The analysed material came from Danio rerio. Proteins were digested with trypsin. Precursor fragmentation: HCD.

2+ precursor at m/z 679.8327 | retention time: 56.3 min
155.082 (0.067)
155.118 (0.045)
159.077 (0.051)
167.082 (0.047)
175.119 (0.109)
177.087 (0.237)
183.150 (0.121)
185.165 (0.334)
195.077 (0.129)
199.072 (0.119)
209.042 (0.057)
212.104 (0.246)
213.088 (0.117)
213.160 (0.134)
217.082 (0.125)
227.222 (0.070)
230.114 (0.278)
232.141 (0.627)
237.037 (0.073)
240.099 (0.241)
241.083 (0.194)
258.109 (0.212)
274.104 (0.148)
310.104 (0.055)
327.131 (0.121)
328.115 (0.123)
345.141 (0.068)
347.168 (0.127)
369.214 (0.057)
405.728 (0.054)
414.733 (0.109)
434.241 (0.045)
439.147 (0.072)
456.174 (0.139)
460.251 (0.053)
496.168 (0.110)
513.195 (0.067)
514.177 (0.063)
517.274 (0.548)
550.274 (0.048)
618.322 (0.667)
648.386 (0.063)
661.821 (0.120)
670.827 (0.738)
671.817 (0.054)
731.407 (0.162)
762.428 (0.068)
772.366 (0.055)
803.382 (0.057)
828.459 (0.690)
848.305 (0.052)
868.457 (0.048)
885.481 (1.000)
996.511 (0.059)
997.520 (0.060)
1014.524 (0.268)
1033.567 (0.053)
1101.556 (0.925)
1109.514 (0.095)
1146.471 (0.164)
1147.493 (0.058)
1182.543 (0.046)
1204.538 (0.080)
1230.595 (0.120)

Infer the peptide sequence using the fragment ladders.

The neutral mass of the precursor (m/z 679.8327, 2+) is 1357.651 Da.

y series, reading in from the C-terminus, initial value water plus a proton (19.018):
y1 175.119: +156.101 = R
y2 232.141: +57.022 = G
y3 347.168: +115.027 = D
y4 460.251: +113.083 = L/I
y5 517.274: +57.023 = G
y6 618.322: +101.048 = T
y7 731.407: +113.085 = L/I
y8 828.459: +97.052 = P
y9 885.481: +57.022 = G
y10 1014.524: +129.043 = E
y11 1101.556: +87.032 = S
y12 1230.595: +129.039 = E
From the final y ion to the full peptide (MH+): 128.06 = Q

The b ladder begins at 1.007 (a proton) and is read from the N-terminus:
b2 258.109: +257.102 = tentatively A + W, or E + Q, order unknown
b3 345.141: +87.032 = S

The matched peptide is QESEGPLTGLDGR, calculated mass 1357.647 Da. Note that the steps do not separate L from I.

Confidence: firm, 99%
Labelled peaks: int(GP) (155.082) | int(TG) (159.077) | y_1 (175.119) | int(ES-H2O) (199.072) | int(ES) (217.082) | a_2 (230.114) | y_2 (232.141) | b_2-H2O (240.099) | b_2-NH3 (241.083) | b_2 (258.109) | int(SEG) (274.104) | b_3-H2O (327.131) | b_3-NH3 (328.115) | b_3 (345.141) | y_3 (347.168) | int(GPLT) (369.214) | y_8-H2O²⁺ (405.728) | y_8²⁺ (414.733) | y_9-H2O²⁺ (434.241) | b_4-H2O (456.174) | y_4 (460.251) | b_5-H2O (513.195) | b_5-NH3 (514.177) | y_5 (517.274) | y_6 (618.322) | precursor-H2O²⁺ (670.827) | y_7 (731.407) | y_8 (828.459) | y_9-NH3 (868.457) | y_9 (885.481) | y_10-H2O (996.511) | y_10-H2O+i (997.520) | y_10 (1014.524) | y_11 (1101.556) | b_11-H2O (1109.514) | y_12 (1230.595)